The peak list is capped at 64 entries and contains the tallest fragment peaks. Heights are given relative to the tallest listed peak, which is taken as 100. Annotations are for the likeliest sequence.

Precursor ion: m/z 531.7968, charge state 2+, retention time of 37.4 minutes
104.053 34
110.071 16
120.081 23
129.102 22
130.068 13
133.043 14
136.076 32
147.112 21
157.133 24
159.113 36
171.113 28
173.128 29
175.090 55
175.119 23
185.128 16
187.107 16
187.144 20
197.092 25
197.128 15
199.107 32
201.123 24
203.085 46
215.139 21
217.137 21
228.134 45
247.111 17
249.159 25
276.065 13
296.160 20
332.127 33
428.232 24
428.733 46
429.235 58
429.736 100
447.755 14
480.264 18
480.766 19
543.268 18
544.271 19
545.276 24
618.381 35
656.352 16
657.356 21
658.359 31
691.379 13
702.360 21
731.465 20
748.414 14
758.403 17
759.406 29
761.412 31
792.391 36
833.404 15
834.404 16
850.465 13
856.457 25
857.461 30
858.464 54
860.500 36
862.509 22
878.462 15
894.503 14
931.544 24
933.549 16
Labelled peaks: M immonium = 104.053, y1-H2O = 129.102, y1 = 147.112, a2 = 175.090, b2 = 203.085, b3 = 332.127, y6 = 618.381, y7 = 731.465, y8 = 860.500, y9 = 931.544
Peptide: MAEITASLVK
Estimated confidence: 99%
Calculated mass: 1061.5791 Da
Mass error: -0.0 ppm
Bonds covered: 5 of 9
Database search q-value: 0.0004
Protein match: Elongation factor Ts (tsf, P0A6P3)
Position in protein: 1-10
Observed mass: 1061.579 Da

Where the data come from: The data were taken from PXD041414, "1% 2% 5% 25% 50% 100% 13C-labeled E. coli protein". Species sampled: Escherichia coli. Sample conditions: material: cells; medium: M9 minimal medium with glucose; extract: TCA-acetone protein extract, FASP tryptic digest; treatment: 13C-glucose labelling; dose: 5% 13C atom abundance. Protein digestion was performed with trypsin. Mass spectrometer: Orbitrap Fusion. Fragmentation method: HCD.